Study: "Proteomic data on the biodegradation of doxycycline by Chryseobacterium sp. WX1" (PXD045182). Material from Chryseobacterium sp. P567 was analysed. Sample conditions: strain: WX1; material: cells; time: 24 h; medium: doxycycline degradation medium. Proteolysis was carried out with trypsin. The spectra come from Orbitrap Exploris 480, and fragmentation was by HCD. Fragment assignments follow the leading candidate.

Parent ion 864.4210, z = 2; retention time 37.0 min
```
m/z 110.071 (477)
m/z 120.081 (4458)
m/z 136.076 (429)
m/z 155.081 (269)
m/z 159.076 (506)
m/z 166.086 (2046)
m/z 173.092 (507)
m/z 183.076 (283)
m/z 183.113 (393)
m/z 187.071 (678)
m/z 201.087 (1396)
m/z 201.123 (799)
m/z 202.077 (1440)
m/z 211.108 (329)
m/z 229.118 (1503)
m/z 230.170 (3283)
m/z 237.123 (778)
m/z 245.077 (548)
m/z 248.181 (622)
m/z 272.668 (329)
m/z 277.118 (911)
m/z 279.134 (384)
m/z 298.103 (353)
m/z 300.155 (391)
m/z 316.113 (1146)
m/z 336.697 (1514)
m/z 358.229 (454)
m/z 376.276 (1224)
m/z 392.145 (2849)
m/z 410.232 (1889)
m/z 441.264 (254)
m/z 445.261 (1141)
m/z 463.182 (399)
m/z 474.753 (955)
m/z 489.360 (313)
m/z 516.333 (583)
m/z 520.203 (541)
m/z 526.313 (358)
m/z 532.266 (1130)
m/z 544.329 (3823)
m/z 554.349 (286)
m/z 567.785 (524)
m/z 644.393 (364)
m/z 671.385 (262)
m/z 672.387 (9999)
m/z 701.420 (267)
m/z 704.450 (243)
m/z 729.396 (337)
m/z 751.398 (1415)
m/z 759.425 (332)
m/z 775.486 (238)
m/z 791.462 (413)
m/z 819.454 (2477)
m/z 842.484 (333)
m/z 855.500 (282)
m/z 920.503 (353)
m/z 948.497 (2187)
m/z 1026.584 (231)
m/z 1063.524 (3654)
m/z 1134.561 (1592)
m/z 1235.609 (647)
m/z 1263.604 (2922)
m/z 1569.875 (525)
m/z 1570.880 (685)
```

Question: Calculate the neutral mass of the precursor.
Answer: 1726.827 Da; that is (m/z − 1.00728) times 2.

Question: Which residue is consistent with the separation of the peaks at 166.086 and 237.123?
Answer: That is a gap of 71.037, so it matches alanine (A) (residue mass 71.037).

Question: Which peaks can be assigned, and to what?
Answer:
imm(F) 120.081
int. AS 159.076
y1 166.086
int. AE-CO 173.092
int. AE-H2O 183.076
int. DA 187.071
int. AE 201.087
int. EV-CO 201.123
int. EV-H2O 211.108
int. EV 229.118
intact tag 230.170
y2 237.123
int. ED 245.077
int. FE 277.118
int. EDA-H2O 298.103
int. AEV 300.155
int. EDA 316.113
b2 358.229
int. FED 392.145
b3 445.261
int. FEDA 463.182
a4 516.333
int. QFED 520.203
b4-H2O 526.313
b4 544.329
a5 644.393
b5 672.387
a6 791.462
b6 819.454
a7 920.503
b7 948.497
b8 1063.524
b9 1134.561
a10 1235.609
b10 1263.604

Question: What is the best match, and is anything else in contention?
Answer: [TMT6plex]-GASVQFEDAEVEAF
Posterior probability: 99%

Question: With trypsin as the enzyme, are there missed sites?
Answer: None were missed.

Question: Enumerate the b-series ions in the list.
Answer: b2, b3, b4, b5, b6, b7, b8, b9 and b10.